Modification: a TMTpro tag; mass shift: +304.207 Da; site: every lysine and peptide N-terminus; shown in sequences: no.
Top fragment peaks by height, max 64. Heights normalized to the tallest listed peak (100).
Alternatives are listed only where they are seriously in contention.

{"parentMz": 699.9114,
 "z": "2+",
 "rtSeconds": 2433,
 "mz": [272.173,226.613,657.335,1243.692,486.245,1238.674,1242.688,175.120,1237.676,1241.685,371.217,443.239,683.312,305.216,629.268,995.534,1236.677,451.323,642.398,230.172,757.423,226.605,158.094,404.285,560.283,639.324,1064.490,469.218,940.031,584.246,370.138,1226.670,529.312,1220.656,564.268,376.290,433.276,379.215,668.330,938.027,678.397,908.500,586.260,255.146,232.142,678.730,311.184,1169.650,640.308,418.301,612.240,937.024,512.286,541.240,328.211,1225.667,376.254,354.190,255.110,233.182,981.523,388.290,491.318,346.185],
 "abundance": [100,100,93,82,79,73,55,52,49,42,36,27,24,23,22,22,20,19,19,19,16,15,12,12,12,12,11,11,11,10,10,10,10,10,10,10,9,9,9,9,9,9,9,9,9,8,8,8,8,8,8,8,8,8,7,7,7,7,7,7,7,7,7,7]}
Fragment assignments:
mz,ion
175.120,y(1) +R
529.312,y(5)
642.398,y(6) +L
908.500,y(8) +HE
995.534,y(9) +S
404.285,b(1) +V
491.318,b(2) +S
757.423,b(4) +HE
158.094,y(1)-NH3
512.286,y(5)-NH3
376.290,a(1)
305.216,cleaved tag
Candidate peptides: {"VSHELGPSLR": "90%"}
Explained intensity: 15%
Measured neutral mass: 1397.808 Da
Residues the ladder does not order: H3-E4, G6-L9

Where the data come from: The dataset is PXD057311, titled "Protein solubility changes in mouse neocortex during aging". The sample was obtained from Mus musculus. Sample details: run type: fraction series; material: neocortex; fraction: basic pH fraction 64. The protease used was trypsin. MS instrument: Orbitrap Exploris 480 | fragmentation: HCD.